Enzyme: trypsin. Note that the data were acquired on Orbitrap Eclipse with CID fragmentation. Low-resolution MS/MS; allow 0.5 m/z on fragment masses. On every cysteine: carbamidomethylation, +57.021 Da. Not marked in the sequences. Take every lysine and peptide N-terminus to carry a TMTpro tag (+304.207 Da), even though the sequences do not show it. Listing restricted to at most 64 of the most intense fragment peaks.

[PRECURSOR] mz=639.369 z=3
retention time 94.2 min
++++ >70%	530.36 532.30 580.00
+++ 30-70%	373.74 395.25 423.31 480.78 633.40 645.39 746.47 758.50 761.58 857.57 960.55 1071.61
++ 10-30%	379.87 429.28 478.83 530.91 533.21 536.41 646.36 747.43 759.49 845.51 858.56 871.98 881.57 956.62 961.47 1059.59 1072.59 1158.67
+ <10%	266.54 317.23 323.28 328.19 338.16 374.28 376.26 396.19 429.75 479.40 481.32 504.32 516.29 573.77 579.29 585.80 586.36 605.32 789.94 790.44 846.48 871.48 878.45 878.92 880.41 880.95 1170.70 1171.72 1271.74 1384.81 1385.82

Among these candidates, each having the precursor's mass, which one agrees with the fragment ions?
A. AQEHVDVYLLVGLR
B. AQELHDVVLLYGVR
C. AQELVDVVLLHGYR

Option C, AQELVDVVLLHGYR. How many b and y ions match? 5 for A, 7 for B and 29 for C.

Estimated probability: 99%
Matched peaks: 317.23 [b3++]; 323.28 [y5++]; 338.16 [y2]; 373.74 [b4++]; 376.26 [b1]; 379.87 [y6++]; 395.25 [y3]; 396.19 [y3 M+1]; 429.28 [y7++]; 478.83 [y8++]; 480.78 [b6++]; 504.32 [b2]; 530.36 [b7++]; 532.30 [y4]; 533.21 [y4 M+1]; 536.41 [y9++]; 580.00 [b8++]; 585.80 [y10++]; 605.32 [a3]; 633.40 [b3]; 645.39 [y5]; 646.36 [y5 M+1]; 746.47 [b4]; 747.43 [b4 M+1]; 758.50 [y6]; 759.49 [y6 M+1]; 761.58 [b11++]; 789.94 [b12++]; 845.51 [b5]; 846.48 [b5 M+1]; 857.57 [y7]; 858.56 [y7 M+1]; 871.98 [b13++]; 956.62 [y8]; 960.55 [b6]; 961.47 [b6 M+1]; 1059.59 [b7]; 1071.61 [y9]; 1072.59 [y9 M+1]; 1158.67 [b8]; 1170.70 [y10]; 1171.72 [y10 M+1]; 1271.74 [b9]; 1384.81 [b10]; 1385.82 [b10 M+1]